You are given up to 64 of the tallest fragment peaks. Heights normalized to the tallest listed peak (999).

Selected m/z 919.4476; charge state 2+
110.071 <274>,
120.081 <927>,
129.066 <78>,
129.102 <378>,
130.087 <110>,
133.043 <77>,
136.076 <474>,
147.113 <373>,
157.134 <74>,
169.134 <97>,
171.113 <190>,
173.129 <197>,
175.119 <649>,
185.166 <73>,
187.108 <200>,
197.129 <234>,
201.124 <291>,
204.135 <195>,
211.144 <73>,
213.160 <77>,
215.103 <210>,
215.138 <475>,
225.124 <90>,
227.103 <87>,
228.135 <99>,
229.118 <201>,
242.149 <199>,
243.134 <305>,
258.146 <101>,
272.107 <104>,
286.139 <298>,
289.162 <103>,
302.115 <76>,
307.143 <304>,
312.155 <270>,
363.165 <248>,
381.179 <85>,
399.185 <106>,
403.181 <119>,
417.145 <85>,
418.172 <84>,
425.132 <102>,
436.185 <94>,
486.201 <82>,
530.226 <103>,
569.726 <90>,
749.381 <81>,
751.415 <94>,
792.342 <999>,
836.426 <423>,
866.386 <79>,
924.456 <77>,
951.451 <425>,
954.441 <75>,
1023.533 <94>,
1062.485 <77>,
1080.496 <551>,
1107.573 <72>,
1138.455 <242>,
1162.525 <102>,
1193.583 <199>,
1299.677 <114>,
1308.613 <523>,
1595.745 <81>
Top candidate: EISSLDLEDSFAELNR
P(correct): 0.99
Not ruled out: nothing close
Mass error: +3.5 ppm; Matched intensity: 40%; Backbone bonds with an ion: 8 of 15; Precursor neutral mass: 1836.881 Da; Cleavage: one end was not made by the enzyme; Order not shown by the fragments: E1-I2, S3-L5, S10-L14
Peak annotations:
Imm-F: 120.08
y1: 175.12
a2: 215.14
b2-H2O: 225.12
b2: 243.13
y2: 289.16
b3-H2O: 312.16
b4-H2O: 399.19
internal-SSLD: 403.18
y7: 836.43
y8: 951.45
y9-H2O: 1062.49
y9: 1080.50
y10: 1193.58
y11: 1308.61
y14: 1595.75

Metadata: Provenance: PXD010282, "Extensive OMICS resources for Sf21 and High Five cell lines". Species in the dataset: Spodoptera frugiperda and Trichoplusia ni. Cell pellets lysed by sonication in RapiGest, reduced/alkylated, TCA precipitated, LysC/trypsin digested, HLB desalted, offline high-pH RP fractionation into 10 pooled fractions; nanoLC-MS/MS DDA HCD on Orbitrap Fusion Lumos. Sample details: strain: Sf21; material: cells; extract: tryptic peptides, high pH reversed-phase prefractionated; method: MaxQuant Andromeda peak list, HCD FTMS. Enzyme used for proteolysis: trypsin. The software merged each recognised isotope cluster into one peak at charge 1.